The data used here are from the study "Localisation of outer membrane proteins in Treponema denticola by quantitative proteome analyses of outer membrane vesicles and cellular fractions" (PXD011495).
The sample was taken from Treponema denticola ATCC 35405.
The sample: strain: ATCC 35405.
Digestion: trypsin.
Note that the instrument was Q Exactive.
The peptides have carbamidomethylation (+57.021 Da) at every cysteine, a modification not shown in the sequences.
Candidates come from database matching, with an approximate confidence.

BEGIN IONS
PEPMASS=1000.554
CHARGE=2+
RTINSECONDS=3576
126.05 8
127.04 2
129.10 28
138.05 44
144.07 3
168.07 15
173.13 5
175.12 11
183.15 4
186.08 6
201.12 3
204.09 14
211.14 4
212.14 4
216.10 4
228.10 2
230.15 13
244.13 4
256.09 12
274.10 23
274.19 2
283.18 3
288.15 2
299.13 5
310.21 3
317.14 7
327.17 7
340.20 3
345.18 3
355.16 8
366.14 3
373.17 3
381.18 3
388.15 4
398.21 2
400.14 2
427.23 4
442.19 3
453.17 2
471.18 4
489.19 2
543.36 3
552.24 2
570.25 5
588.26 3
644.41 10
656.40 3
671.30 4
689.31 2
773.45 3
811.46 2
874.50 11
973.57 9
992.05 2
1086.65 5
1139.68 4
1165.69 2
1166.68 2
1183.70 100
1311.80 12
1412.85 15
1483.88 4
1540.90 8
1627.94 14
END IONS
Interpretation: GDTVSGATKPIVTETGLVVR [very high, 99%]
PTMs: none; Matched intensity: 65%; Protein: Elongation factor P (efp, Q73P31); Position in protein: 142-161; Neutral mass: 1999.093 Da; Residues whose order the peaks leave open: G1-T3, G16-V18
Interpreted peaks: 173.13 internal-TV-CO, 175.12 y1+, 183.15 internal-PI-CO, 201.12 internal-TV, 211.14 internal-PI, 212.14 internal-TK-H2O, 216.10 internal-SGA, 230.15 internal-TK, 244.13 internal-VSG, 256.09 b3-H2O+, 274.10 b3+, 274.19 y2+, 288.15 internal-TVS, 310.21 internal-PIV, 317.14 internal-SGAT, 345.18 a4+, 355.16 b4-H2O+, 373.17 b4+, 442.19 b5-H2O+, 543.36 y5+, 570.25 b7-H2O+, 588.26 b7+, 644.41 y6+, 656.40 y12++, 671.30 b8-H2O+, 689.31 b8+, 773.45 y7+, 874.50 y8+, 973.57 y9+, 1086.65 y10+, 1165.69 y11-H2O+, 1166.68 y11-NH3+, 1183.70 y11+, 1311.80 y12+, 1412.85 y13+, 1483.88 y14+, 1540.90 y15+, 1627.94 y16+